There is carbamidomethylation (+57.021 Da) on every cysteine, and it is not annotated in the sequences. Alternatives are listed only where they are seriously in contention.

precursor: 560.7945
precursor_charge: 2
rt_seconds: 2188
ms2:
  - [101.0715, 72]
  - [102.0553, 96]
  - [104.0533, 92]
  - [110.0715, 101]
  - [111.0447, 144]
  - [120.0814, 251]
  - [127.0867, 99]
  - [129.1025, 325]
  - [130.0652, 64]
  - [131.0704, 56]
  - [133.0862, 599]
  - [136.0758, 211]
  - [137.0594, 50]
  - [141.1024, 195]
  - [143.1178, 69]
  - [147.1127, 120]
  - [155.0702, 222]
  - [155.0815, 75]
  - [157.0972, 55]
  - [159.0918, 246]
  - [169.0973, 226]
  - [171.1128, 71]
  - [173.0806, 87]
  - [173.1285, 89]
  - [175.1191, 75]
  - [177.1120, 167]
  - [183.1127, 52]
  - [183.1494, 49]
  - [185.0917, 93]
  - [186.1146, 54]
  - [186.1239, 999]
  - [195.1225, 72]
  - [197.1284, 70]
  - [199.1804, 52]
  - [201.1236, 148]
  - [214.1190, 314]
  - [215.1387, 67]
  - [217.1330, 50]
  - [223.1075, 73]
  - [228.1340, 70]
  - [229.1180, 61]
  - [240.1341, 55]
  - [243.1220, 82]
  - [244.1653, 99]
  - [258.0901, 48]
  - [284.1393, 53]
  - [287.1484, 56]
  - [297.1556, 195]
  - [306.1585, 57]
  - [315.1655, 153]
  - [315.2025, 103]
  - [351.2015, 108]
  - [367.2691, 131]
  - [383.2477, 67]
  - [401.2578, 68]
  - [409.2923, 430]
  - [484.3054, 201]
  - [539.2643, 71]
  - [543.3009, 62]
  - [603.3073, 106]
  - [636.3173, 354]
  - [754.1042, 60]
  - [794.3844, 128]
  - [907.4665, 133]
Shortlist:
- NVLGTPGMGFK, probability 99%
Calculated mass: 1119.5747 Da; Share of listed intensity explained: 33%; Cleavages seen: 6 of 10; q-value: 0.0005; Residues the ladder does not order: N1-V2, G4-T5, G7-M8, G9-F10
Fragment ions: 147.1127 = y1 +K | 351.2015 = y3 +GF | 539.2643 = y5 +GM | 636.3173 = y6 +P | 794.3844 = y8 +GT | 907.4665 = y9 +L | 214.1190 = b2 +NV | 129.1025 = y1-18 | 186.1239 = a2 | 104.0533 = imm(M) | 120.0814 = imm(F)

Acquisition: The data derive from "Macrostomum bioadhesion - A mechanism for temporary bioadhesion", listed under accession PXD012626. Material from Macrostomum lignano was analysed. Recorded for this sample: strain: DV1. The protease used was trypsin. These are HCD spectra acquired on Q Exactive.